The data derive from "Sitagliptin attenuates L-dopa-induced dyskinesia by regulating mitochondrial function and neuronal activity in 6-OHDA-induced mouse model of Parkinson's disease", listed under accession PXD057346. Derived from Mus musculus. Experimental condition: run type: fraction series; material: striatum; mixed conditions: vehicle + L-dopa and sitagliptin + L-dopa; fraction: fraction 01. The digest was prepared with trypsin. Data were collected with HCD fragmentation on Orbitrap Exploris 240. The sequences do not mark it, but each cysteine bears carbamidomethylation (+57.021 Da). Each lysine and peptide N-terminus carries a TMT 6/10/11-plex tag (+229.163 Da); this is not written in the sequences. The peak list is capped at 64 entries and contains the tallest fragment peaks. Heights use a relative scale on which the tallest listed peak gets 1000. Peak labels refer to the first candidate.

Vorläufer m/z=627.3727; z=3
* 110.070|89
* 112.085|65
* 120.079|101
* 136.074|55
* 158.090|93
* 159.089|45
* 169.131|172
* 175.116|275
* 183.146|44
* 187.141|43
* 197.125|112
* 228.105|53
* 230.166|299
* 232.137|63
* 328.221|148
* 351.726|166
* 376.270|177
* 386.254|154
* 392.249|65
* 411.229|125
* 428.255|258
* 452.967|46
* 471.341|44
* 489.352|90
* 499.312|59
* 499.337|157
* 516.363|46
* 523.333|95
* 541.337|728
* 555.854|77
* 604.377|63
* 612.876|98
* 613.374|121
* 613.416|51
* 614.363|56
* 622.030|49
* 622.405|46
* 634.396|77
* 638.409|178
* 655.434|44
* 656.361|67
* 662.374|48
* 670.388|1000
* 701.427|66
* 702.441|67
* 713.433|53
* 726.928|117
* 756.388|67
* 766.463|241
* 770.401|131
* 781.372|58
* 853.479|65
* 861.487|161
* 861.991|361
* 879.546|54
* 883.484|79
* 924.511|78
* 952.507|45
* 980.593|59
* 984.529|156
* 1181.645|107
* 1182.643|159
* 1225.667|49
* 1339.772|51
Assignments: 175.116 y1 | 232.137 y2 | 428.255 y4 | 541.337 y5 | 656.361 y6 | 770.401 y7 | 883.484 y8 | 984.529 y9 | 1225.667 y11 | 386.254 b2 | 499.337 b3 | 655.434 b4 | 328.221 b4^2+ | 392.249 b5^2+ | 499.312 b7^2+ | 555.854 b8^2+ | 612.876 b9^2+ | 1339.772 b10 | 670.388 b10^2+ | 726.928 b11^2+ | 158.090 y1-NH3 | 411.229 y4-NH3 | 638.409 b4-NH3 | 766.463 b5-NH3 | 879.546 b6-NH3 | 980.593 b7-NH3 | 471.341 a3 | 169.131 internal PV-CO | 197.125 internal PV | 112.085 Imm-R-NH3 | 230.166 intact tag | 613.374 b9^2+ 13C
Interpretation: GVLRQITLNDLPVGR [near certain, 99%]
PTMs: only the fixed ones
Formula: C80[13C]4H147N24[15N]O23
Calculated mass: 1879.1206 Da
Matched intensity: 66%
Protein match: Peroxiredoxin-4 (Prdx4, O08807)